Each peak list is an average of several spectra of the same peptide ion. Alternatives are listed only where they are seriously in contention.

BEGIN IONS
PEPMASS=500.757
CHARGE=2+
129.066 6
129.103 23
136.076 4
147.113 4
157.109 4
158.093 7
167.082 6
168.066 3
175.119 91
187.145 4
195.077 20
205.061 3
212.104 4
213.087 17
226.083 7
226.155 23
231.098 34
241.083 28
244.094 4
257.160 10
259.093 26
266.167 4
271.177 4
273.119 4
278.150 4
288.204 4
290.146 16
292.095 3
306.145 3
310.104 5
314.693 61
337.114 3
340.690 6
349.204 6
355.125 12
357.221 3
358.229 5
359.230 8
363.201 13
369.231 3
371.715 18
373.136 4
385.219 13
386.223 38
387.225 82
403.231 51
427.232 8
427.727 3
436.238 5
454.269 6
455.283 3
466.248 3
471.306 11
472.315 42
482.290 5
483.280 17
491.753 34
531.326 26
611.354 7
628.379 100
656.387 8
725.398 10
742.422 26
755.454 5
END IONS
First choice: EENPKLDR
Confidence: secure
Modified residues: none; Chemical formula: C41H69N13O16; Theoretical neutral mass: 999.4985 Da; Matched intensity: 65%; Cleavages seen: 7 of 7
Assigned peaks:
- y1-H2O, 157.109
- y1-NH3, 158.093
- y1, 175.119
- int NP, 212.104
- int EN-H2O, 226.083
- int PK, 226.155
- a2, 231.098
- b2-H2O, 241.083
- int EN, 244.094
- y4-H2O 2+, 257.160
- b2, 259.093
- y4 2+, 266.167
- y2-NH3, 273.119
- y2, 290.146
- y5 2+, 314.693
- b3-H2O, 355.125
- y6-NH3 2+, 363.201
- y6 2+, 371.715
- b3, 373.136
- y3-H2O, 385.219
- y3, 403.231
- y7-H2O 2+, 427.232
- y7-NH3 2+, 427.727
- y7 2+, 436.238
- int PKLD, 454.269
- precursor-H2O 2+, 491.753
- y4, 531.326
- y5-NH3, 611.354
- y5, 628.379
- y6-NH3, 725.398
- y6, 742.422

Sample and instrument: Material from Escherichia coli was analysed. Spectra were acquired by HCD fragmentation.